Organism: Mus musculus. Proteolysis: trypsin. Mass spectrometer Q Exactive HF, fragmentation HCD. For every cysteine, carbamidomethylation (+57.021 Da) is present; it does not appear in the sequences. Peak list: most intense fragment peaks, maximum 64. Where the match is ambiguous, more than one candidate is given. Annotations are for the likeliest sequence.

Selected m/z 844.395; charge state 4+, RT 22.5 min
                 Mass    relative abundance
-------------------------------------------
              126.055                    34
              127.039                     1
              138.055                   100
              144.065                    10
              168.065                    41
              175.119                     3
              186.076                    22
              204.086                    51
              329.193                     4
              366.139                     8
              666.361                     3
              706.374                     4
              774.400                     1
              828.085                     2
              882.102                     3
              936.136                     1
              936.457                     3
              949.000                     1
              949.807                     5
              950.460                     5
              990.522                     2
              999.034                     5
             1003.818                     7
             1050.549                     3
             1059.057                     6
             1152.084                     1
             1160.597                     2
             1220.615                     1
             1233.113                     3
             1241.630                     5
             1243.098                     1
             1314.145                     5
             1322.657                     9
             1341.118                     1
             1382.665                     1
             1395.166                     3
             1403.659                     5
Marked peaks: -
Call: unidentified
Precursor neutral mass: 3373.551 Da